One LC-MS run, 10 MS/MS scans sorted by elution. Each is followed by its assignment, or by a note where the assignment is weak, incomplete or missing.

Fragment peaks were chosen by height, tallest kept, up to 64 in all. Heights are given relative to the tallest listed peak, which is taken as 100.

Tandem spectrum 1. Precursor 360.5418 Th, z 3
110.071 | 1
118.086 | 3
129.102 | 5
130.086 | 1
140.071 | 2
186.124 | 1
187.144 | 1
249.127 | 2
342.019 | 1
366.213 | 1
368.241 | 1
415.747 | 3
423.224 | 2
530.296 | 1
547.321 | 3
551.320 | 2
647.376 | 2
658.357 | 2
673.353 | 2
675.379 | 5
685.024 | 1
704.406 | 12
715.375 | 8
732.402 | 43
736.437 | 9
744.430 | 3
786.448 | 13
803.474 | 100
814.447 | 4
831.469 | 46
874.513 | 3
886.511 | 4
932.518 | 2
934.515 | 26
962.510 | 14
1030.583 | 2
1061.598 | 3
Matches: unassigned
Part of the spectrum fits: RPRHQGVMV (3+, m/z 360.54): y1 118.086, y2 249.127, b4 547.321, b5 675.379, b6 732.402, b7 831.469, b8 962.510

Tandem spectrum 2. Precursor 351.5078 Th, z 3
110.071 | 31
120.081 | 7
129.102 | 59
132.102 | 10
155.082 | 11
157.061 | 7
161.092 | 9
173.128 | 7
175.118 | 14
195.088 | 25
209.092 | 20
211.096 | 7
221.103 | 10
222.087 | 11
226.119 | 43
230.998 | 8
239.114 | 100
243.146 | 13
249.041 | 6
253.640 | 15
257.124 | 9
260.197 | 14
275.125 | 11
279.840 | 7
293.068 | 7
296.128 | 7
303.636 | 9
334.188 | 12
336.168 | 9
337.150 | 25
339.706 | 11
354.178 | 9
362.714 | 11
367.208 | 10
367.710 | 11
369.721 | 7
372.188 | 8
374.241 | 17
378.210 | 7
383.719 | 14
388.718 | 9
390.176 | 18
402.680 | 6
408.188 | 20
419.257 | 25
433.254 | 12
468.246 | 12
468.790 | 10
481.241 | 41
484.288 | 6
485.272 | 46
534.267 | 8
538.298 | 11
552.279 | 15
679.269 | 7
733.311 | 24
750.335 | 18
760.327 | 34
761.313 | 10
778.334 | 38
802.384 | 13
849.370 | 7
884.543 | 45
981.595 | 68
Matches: unidentified

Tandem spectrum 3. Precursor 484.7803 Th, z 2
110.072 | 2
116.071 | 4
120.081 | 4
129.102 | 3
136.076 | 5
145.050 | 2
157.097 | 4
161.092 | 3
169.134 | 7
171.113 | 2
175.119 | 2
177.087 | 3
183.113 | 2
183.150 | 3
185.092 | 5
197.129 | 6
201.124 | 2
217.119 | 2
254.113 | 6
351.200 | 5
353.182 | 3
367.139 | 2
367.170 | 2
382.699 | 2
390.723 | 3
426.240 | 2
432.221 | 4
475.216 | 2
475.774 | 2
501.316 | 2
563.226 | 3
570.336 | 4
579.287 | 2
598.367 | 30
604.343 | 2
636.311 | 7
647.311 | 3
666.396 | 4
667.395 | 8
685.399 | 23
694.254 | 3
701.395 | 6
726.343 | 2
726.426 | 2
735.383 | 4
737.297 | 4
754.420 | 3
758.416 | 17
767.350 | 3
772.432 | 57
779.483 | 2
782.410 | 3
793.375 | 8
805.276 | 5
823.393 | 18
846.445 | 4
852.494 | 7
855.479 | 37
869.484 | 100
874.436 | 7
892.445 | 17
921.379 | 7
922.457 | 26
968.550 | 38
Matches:
* VPSSPPTKR (confidence 0.95)
Chemical formula: C42H73N13O13
Precursor mass error: +1.0 ppm
Protein match: A disintegrin and metalloproteinase with thrombospondin motifs 3 (ADAMTS3, O15072)
Species: Homo sapiens
Marked peaks:
157.097: int(PS-CO)
169.134: a2
175.119: y1
185.092: int(PS)
197.129: b2
353.182: b4-H2O
426.240: y8-H2O 2+
475.774: p-H2O 2+
501.316: y4
598.367: y5
667.395: y6-H2O
685.399: y6
754.420: y7-H2O
772.432: y7
869.484: y8
968.550: p

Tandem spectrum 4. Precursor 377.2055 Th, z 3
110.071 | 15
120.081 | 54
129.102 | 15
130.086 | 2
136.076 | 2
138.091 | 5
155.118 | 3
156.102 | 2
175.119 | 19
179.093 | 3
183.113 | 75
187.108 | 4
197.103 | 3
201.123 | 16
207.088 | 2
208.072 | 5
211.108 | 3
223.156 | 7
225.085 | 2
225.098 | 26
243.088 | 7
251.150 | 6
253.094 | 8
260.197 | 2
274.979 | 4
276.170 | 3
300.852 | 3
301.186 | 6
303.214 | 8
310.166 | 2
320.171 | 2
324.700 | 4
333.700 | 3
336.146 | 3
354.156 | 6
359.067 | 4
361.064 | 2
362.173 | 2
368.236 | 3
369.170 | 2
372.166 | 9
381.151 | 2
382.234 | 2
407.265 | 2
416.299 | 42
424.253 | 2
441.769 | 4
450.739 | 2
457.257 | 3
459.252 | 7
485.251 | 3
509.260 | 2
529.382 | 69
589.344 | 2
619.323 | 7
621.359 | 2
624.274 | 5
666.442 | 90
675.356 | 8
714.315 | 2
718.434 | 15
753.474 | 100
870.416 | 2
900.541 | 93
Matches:
* DHQKDVFKI (confidence 0.75)
Marked peaks:
110.071: immonium H
120.081: immonium F
225.098: a2
253.094: b2
260.197: y2
362.173: b6 2+
381.151: b3
407.265: y3
621.359: y5
624.274: b5
870.416: b7
Looks chimeric with: EVFSHILKR (3+, m/z 376.89): y1 175.119, y2 303.214, y3 416.299, y4 529.382, y5 666.442, y6 753.474, y7 900.541

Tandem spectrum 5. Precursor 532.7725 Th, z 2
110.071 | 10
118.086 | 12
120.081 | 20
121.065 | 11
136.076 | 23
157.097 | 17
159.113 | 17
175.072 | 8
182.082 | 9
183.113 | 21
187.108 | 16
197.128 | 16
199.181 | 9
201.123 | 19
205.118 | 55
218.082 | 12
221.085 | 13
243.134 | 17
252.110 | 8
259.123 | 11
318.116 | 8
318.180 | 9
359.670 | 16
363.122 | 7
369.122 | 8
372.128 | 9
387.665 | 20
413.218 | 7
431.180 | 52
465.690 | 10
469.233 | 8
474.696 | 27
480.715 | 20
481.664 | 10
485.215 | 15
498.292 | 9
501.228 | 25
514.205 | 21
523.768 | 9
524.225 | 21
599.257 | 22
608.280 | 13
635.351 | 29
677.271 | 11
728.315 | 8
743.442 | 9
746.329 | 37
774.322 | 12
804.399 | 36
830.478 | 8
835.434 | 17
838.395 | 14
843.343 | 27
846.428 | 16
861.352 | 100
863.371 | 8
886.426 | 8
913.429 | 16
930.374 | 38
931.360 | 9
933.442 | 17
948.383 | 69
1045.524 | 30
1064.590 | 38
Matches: not identified
Part of the spectrum fits: SPYHNFDSV (2+, m/z 533.24): y1 118.086, y2 205.118, b4 485.215, b5 599.257, b6 746.329, b7 861.352, b8 948.383

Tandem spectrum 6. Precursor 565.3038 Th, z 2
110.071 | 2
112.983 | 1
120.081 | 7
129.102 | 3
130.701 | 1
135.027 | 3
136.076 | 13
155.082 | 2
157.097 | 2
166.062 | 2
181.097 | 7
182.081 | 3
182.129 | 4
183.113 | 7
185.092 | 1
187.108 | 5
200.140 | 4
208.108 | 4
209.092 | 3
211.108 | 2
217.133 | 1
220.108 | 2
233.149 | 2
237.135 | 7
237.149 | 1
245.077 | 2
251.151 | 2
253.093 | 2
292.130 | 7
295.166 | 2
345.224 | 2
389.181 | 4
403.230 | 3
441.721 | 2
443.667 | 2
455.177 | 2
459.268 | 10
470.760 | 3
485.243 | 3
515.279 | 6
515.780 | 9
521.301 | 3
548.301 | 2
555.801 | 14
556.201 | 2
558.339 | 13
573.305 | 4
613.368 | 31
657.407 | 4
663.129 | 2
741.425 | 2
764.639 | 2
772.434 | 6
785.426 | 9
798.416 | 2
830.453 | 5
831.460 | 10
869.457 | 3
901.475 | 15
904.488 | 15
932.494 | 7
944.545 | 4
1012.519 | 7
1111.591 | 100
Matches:
* QPYQPLREV (confidence 0.95)
Chemical formula: C51H80N14O15
Precursor mass error: +0.3 ppm
Protein match: Spermatogenesis-associated serine-rich protein 2 (SPATS2, Q86XZ4)
Species: Homo sapiens
Marked peaks:
136.076: immonium Y
208.108: b2-H2O
209.092: b2-NH3
389.181: b3
403.230: y3
613.368: y5
741.425: y6
904.488: y7
1012.519: b8

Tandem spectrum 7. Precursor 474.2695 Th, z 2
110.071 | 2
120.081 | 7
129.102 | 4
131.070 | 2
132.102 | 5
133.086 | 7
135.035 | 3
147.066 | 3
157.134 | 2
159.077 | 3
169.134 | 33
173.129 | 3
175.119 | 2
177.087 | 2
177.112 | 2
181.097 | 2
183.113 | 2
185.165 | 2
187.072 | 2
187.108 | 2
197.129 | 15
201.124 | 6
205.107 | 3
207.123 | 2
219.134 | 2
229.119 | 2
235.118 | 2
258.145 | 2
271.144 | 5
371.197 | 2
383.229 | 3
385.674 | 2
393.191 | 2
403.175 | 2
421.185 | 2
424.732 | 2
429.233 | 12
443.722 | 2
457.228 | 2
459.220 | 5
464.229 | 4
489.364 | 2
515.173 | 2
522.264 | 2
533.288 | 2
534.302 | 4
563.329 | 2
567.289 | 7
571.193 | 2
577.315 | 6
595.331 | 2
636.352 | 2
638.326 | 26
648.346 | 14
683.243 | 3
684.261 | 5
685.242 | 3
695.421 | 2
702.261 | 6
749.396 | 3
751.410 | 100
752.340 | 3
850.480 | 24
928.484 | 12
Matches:
* PVLASRAYA (confidence 0.95)
Chemical formula: C43H70N12O12
Precursor mass error: +0.9 ppm
Marked peaks:
159.077: int(AS)
169.134: a2
197.129: b2
567.289: y5
638.326: y6
695.421: b7
751.410: y7
850.480: y8

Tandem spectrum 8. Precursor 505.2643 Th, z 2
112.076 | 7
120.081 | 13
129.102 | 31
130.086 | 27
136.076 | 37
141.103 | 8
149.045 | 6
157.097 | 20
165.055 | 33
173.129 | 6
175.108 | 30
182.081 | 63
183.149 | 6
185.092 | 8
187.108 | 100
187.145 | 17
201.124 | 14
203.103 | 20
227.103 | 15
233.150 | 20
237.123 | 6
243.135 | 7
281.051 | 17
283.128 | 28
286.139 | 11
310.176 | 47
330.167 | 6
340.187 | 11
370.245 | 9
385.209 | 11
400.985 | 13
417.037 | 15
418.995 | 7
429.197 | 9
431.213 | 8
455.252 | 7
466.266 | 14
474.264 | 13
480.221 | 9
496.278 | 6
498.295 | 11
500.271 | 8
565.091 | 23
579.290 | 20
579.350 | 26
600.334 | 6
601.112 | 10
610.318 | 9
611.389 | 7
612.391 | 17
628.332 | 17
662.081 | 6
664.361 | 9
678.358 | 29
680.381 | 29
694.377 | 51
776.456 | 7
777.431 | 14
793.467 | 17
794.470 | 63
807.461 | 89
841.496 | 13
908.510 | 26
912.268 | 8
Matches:
* SPTTIQVTY (confidence 0.90)
Chemical formula: C45H72N10O16
Precursor mass error: +1.3 ppm
Protein match: Protein C1orf43 (C1orf43, Q9BWL3)
Species: Homo sapiens
Marked peaks:
136.076: immonium Y
157.097: a2
182.081: y1
185.092: b2
283.128: y2
286.139: b3
500.271: b5
600.334: a6
610.318: b6-H2O
628.332: b6

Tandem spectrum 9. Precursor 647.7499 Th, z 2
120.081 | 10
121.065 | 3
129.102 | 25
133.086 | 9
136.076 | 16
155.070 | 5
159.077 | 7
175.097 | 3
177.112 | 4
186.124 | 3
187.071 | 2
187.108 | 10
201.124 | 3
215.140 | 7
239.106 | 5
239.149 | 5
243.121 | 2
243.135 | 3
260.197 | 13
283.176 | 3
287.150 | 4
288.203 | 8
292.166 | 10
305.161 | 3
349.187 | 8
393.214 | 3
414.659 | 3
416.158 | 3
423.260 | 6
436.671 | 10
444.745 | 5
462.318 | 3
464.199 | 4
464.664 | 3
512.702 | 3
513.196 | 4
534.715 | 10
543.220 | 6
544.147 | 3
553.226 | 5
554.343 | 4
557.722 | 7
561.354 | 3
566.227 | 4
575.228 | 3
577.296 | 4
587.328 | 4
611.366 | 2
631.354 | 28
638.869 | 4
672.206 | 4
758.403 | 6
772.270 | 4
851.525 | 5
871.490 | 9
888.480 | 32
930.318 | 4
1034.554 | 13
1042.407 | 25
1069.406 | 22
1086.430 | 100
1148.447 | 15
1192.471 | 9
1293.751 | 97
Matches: none found

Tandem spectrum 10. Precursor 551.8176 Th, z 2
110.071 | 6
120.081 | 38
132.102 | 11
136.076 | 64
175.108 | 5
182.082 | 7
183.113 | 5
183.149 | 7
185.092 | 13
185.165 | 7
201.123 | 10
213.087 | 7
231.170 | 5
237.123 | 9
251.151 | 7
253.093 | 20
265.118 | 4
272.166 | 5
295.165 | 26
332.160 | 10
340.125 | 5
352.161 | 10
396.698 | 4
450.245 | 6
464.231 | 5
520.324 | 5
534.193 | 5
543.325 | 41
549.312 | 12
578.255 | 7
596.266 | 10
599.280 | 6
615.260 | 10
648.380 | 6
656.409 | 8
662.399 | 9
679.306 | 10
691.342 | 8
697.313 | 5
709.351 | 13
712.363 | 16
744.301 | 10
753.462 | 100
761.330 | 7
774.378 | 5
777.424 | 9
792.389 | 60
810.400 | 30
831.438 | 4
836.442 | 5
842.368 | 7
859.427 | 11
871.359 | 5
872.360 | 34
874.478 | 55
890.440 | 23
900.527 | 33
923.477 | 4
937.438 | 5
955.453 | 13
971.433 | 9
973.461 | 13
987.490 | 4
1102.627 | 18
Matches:
* TTFPLPVATR (confidence 0.90)
Chemical formula: C51H83N13O14
Precursor mass error: +2.2 ppm
Protein match: EVI5-like protein (EVI5L, Q96CN4)
Species: Homo sapiens
Marked peaks:
120.081: immonium F
175.108: a2
185.092: b2-H2O
272.166: y5 2+
332.160: b3-H2O
543.325: y5
656.409: y6
753.462: y7
900.527: y8
1102.627: p
Looks chimeric with: LHDETLTYL (2+, m/z 552.78): y1 132.102, b2 251.151, y2 295.165, b5 596.266, b6 709.351, b7 810.400, b8 973.461

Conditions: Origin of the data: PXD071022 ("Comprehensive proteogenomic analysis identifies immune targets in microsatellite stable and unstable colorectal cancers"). Organism(s): Homo sapiens. Conditions of this sample: material: primary tumor tissue (colon); clinical group: colorectal adenocarcinoma; extract: HLA class I peptides (W6/32 immunoprecipitation). The peptides went into the measurement without being digested by a protease. Run on Orbitrap Ascend.